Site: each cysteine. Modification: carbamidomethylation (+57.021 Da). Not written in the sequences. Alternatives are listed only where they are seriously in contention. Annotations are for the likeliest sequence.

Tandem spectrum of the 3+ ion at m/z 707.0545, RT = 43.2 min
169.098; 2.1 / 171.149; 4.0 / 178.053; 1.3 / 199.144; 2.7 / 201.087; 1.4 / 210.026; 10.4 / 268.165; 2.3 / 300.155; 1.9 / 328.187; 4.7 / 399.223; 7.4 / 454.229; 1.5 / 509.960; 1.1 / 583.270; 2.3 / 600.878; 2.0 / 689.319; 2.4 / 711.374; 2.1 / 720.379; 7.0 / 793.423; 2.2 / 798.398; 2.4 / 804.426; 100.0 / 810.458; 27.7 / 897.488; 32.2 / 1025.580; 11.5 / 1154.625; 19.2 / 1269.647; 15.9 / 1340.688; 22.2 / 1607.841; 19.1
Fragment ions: int. PA = 169.098 | a2 = 171.149 | b2 = 199.144 | int. EA = 201.087 | int. PAV = 268.165 | int. VEA = 300.155 | b3 = 328.187 | b4 = 399.223 | int. PAVAD = 454.229 | int. PAVADE = 583.270 | y13-18^2 = 711.374 | y13^2 = 720.379 | y7-17 = 793.423 | y15^2 = 804.426 | y7 = 810.458 | y8 = 897.488 | y9 = 1025.580 | y10 = 1154.625 | y11 = 1269.647 | y12 = 1340.688 | y15 = 1607.841
Potential peptides:
1. VVEAIPAVADEKSPQGKQPR (99%)
Calculated monoisotopic mass: 2118.1433 Da; Mass error: -0.8 ppm; Share of listed intensity explained: 94%; Backbone bonds with an ion: 11 of 19; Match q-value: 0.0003; Source protein: Gliding motility related CaM kinase (CHLRE_16g665364v5, Q6V8K6); Taxon: Chlamydomonas reinhardtii; Neutral mass: 2118.142 Da; Residues the ladder does not order: P6-A7, P14-R20

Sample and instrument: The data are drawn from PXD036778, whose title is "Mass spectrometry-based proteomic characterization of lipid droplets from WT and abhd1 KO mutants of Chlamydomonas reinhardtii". Species: Chlamydomonas reinhardtii. Sample conditions: material: isolated lipid droplets; treatment: nitrogen starvation; genotype: wild type. Enzyme used for proteolysis: trypsin. Spectra from Q Exactive HF.